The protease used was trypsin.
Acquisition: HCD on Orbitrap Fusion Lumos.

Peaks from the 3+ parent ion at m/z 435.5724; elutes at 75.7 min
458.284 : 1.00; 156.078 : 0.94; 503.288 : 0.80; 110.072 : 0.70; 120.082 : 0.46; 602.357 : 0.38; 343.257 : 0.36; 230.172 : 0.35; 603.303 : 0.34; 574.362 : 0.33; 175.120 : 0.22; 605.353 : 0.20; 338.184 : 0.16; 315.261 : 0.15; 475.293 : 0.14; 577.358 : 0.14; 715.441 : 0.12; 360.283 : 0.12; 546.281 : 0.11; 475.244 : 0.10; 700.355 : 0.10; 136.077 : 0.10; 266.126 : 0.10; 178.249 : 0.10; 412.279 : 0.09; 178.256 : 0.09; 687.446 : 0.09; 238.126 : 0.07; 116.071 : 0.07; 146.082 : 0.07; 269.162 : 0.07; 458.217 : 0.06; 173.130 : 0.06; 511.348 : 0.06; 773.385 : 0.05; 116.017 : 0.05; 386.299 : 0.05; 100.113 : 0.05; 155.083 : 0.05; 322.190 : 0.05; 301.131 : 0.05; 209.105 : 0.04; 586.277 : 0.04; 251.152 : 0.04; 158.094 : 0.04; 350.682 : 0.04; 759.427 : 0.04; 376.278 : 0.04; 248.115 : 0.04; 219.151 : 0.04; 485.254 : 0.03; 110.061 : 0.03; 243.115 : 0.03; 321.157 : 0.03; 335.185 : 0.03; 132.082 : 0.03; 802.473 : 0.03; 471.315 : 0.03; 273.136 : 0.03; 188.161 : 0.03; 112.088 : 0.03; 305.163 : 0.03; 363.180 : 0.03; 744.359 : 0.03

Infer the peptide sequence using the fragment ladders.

In neutral form, the 3+ precursor at m/z 435.5724 has a mass of 1303.695 Da.

y series, read from the C-terminus, starting from water plus a proton (19.018):
y1 175.120: +156.102 = R
y2 338.184: +163.064 = Y
y3 475.244: +137.060 = H
y4 546.281: +71.037 = A
y5 603.303: +57.022 = G
y6 700.355: +97.052 = P
Final y -> MH+: 604.35 = a gap that this step does not resolve

b-ion ladder, read starting at the N-terminus, from a single proton (1.007):
b1 343.257: +342.250 = L/I with the terminal +229.16
b2 458.284: +115.027 = a mass that would fit D
b3 605.353: +147.069 = F
b5 759.427: +154.074 = perhaps G + P (order unknown)

Together the steps give [TMT6plex]-L{115.027}FPGAHYR, with each open stretch written as its mass. Any L could be I.

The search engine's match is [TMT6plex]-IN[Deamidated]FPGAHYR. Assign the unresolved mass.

- N[Deamidated]: calculated 115.027, observed 115.027
Peptide mass: 1303.688 Da (calculated).

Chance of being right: 0.99
What each peak is:
* 110.072 = immonium H
* 112.088 = immonium R-NH3
* 120.082 = immonium F
* 136.077 = immonium Y
* 155.083 = internal-PG
* 158.094 = y1-NH3
* 175.120 = y1
* 209.105 = internal-AH
* 230.172 = intact tag
* 238.126 = y3²⁺
* 266.126 = internal-GAH
* 273.136 = internal-HY-CO
* 301.131 = internal-HY
* 315.261 = a1
* 321.157 = y2-NH3
* 338.184 = y2
* 343.257 = b1
* 350.682 = y6²⁺
* 363.180 = internal-PGAH
* 458.217 = y3-NH3
* 458.284 = b2
* 475.244 = y3
* 546.281 = y4
* 577.358 = a3
* 586.277 = y5-NH3
* 603.303 = y5
* 605.353 = b3
* 700.355 = y6
* 759.427 = b5